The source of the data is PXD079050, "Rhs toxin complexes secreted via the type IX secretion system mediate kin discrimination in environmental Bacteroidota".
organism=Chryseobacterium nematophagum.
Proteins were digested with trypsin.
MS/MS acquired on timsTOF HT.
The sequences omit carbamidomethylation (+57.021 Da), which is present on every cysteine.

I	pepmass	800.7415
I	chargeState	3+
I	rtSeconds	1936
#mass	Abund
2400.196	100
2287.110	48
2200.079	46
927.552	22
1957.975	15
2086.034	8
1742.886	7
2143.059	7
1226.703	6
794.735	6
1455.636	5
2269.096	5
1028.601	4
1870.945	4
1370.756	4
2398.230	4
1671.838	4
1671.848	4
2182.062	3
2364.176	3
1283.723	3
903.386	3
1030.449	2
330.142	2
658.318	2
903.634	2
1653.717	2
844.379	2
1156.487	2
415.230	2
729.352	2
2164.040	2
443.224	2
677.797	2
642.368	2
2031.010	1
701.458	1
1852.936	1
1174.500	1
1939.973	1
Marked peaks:
- 415.230: a6
- 443.224: b6
- 642.368: y12(2+)
- 658.318: b8
- 701.458: y6
- 729.352: b9
- 794.735: precursor-18(3+)
- 844.379: b10
- 927.552: y8
- 1028.601: y9
- 1030.449: b12
- 1156.487: b14-18
- 1174.500: b14
- 1226.703: y11
- 1283.723: y12
- 1370.756: y13
- 1455.636: b17-18
- 1671.848: y16
- 1742.886: y17
- 1852.936: y18-18
- 1870.945: y18
- 1939.973: y19-18
- 1957.975: y19
- 2086.034: y21
- 2143.059: y22
- 2182.062: y23-18
- 2200.079: y23
- 2269.096: y24-18
- 2287.110: y24
- 2400.196: precursor
Proposed peptide: ISGGGASQADADSGPTTPEIEALKK, 0.99
Mass error: +8.8 ppm | Bond coverage: 15 of 24 | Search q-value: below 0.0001 | Source protein: Tetratricopeptide repeat protein (D1632_17585, A0A3M7L824) | Position in protein: 395-419 | Protein's organism: Chryseobacterium nematophagum | Order not fixed by the main ion series: G5-A6, A11-D12, P15-T16, P18-E19, I20-K25